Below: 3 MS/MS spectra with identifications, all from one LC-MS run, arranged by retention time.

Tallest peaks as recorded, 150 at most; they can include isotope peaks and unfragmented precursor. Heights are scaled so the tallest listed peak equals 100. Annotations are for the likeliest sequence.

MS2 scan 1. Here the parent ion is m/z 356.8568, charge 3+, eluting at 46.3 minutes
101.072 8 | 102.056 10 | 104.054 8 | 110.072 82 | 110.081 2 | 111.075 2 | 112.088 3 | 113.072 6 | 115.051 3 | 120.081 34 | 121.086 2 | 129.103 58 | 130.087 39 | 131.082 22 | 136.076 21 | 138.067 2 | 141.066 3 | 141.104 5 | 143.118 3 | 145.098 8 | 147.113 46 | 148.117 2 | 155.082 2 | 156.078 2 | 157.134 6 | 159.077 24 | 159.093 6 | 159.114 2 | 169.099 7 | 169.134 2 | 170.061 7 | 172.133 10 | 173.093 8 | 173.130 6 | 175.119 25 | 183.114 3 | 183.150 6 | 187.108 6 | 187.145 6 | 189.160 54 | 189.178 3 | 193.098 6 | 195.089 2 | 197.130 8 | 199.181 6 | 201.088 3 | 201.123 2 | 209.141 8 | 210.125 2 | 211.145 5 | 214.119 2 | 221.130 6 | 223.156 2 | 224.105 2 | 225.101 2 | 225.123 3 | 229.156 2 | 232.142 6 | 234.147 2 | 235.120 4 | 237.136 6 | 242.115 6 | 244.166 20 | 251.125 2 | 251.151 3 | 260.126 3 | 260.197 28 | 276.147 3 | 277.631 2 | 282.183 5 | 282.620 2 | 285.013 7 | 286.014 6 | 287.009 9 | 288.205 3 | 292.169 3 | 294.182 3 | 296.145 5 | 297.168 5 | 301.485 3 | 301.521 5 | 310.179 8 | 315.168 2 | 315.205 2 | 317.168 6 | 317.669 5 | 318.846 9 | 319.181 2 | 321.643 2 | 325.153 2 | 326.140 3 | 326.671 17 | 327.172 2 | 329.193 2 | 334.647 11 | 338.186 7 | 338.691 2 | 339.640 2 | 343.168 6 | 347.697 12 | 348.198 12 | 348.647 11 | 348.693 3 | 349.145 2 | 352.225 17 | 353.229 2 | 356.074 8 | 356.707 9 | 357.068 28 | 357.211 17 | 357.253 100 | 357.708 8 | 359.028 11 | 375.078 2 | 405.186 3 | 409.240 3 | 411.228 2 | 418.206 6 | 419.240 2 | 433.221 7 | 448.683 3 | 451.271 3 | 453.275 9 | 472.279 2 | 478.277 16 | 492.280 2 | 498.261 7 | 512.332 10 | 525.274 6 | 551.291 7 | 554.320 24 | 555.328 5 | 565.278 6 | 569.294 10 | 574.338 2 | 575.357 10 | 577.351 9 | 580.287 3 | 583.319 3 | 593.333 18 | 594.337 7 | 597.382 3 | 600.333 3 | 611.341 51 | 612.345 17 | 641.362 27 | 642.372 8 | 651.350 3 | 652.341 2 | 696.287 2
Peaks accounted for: 147.113 y1, 260.197 y2, 187.145 y3^2, 597.382 y5, 409.240 y7^2, 318.846 y8^3, 115.051 b2, 696.287 b7, 348.647 b7^2, 405.186 b8^2, 129.103 y1-H2O, 130.087 y1-NH3, 339.640 b7-H2O^2, 338.186 SHI internal, 451.271 SHIL internal, 110.072 imm H, 136.076 imm Y, 111.075 imm H iso1, 148.117 y1 iso1, 319.181 y8^3 iso1
Interpretation: GGHGYSHILK [95%]
Modifications: none; Intensity explained: 24%; Cleavages seen: 6 of 9; Protein: N-acetyltaurine hydrolase (PTER, A0A8V0XHV6); Organism: Gallus gallus; Measured neutral mass: 1067.549 Da; Specificity: one end was not made by the enzyme

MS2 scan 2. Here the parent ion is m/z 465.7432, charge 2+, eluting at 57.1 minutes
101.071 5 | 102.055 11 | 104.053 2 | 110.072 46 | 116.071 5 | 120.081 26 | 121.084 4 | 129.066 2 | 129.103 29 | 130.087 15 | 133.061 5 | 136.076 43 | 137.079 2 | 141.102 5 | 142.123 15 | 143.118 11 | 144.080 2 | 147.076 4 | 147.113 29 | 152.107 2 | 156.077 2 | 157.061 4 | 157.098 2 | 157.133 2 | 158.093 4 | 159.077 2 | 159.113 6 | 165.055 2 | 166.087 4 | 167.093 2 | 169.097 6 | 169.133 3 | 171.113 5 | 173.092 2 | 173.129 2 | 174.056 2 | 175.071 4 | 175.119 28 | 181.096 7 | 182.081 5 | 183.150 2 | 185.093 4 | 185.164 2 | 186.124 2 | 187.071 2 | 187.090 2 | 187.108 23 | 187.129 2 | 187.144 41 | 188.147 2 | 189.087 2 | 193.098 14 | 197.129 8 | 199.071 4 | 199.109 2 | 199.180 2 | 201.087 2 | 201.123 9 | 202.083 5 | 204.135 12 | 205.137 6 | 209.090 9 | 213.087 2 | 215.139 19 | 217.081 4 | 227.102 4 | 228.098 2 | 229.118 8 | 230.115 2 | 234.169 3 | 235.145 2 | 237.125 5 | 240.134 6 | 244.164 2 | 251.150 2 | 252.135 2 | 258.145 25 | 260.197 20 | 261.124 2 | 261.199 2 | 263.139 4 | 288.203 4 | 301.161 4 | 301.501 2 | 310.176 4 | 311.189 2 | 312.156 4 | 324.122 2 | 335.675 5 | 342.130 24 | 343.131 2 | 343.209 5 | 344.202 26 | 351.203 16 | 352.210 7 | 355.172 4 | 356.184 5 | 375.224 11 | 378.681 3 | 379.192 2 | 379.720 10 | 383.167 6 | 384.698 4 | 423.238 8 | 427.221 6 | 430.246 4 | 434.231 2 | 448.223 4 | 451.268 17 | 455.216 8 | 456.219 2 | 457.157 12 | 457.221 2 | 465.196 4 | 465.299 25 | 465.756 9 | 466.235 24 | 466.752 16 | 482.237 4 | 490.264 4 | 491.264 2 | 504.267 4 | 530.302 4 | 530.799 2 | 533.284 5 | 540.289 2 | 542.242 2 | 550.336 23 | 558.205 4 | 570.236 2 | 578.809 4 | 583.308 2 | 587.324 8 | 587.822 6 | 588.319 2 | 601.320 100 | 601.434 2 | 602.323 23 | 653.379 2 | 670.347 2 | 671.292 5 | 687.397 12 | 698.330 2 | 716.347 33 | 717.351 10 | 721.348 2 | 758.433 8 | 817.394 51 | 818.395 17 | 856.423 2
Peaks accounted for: 147.113 y1, 260.197 y2, 375.224 y3, 504.267 y4, 601.320 y5, 301.161 y5^2, 716.347 y6, 817.394 y7, 215.139 b2, 427.221 b4, 671.292 b6, 129.103 y1-H2O, 130.087 y1-NH3, 583.308 y5-H2O, 698.330 y6-H2O, 197.129 b2-H2O, 312.156 b3-H2O, 187.144 a2, 324.122 DPE-H2O internal, 342.130 DPE internal, 455.216 PEDL internal, 457.157 DPED internal, 102.055 imm E, 188.147 a2 iso1, 261.199 y2 iso1, 343.131 DPE internal iso1, 456.219 PEDL internal iso1, 602.323 y5 iso1, 717.351 y6 iso1, 818.395 y7 iso1
Interpretation: ITDPEDLK [95%]
Modifications: none; Intensity explained: 39%; Cleavages seen: 7 of 7; Measured neutral mass: 929.472 Da

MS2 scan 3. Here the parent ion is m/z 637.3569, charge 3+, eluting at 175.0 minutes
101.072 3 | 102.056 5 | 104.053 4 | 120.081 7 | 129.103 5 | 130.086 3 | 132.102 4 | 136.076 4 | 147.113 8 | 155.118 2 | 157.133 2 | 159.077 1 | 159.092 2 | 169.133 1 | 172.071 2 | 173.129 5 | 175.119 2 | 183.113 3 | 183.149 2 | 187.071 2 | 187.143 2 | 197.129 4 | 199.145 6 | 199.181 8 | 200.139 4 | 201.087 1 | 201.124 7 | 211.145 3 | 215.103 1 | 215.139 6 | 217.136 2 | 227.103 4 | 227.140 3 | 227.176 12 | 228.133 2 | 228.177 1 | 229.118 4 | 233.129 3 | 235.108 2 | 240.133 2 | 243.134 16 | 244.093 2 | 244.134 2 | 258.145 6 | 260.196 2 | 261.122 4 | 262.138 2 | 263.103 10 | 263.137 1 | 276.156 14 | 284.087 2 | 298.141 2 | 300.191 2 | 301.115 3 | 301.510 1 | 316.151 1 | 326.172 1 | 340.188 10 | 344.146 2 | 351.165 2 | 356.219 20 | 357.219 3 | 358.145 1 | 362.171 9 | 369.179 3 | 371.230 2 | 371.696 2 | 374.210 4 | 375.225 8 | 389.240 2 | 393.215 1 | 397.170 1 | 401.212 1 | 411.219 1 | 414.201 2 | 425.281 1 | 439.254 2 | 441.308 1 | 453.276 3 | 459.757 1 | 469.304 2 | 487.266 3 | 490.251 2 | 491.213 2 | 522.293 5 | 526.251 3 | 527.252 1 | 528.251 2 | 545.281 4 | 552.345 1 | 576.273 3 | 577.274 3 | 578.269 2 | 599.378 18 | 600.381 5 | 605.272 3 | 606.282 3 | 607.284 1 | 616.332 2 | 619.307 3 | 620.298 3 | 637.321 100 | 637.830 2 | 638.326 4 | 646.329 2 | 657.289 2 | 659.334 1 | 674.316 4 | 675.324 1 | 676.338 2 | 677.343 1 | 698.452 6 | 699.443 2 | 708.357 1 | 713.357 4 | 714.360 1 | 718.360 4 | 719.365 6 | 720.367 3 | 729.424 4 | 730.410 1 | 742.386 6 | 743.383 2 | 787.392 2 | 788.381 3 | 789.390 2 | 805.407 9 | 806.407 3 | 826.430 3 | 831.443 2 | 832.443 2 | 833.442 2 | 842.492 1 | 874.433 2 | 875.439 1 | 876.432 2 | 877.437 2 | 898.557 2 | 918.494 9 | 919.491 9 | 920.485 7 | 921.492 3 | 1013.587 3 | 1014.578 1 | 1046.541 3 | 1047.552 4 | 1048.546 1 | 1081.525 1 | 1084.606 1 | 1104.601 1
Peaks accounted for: 147.113 y1, 260.196 y2, 389.240 y3, 599.378 y5, 300.191 y5^2, 698.452 y6, 898.557 y8, 1013.587 y9, 1084.606 y10, 243.134 b2, 356.219 b3, 487.266 b4, 713.357 b6, 826.430 b7, 129.103 y1-H2O, 130.086 y1-NH3, 371.230 y3-H2O, 1081.525 b10-H2O, 215.139 a2, 298.141 DSL-H2O internal, 316.151 DSL internal, 340.188 PEL internal, 358.145 MPE internal, 439.254 VPLE internal, 526.251 PELAD internal, 102.056 imm E, 104.053 imm M, 357.219 b3 iso1, 527.252 PELAD internal iso1, 600.381 y5 iso1, 714.360 b6 iso1
Interpretation: IEIMPELADSLVPLEIK [99%]
Modifications: none; Intensity explained: 24%; Cleavages seen: 12 of 16; Protein: Integrator complex subunit 9 (INTS9, Q5ZKK2); Organism: Gallus gallus; Measured neutral mass: 1909.049 Da

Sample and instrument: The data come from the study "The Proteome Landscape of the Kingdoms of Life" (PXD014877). Automated in-StageTip (PreOmics iST) lysis, reduction and alkylation at 95 °C, trypsin/LysC digestion; eukaryotic peptides fractionated into 8 high-pH reversed-phase fractions; nanoLC on uPAC micropillar columns, label-free DDA on Q Exactive HF-X. Experimental condition: organism: Gallus gallus; fraction: high-pH fraction 7. Protease used: trypsin. The fragments were produced by HCD.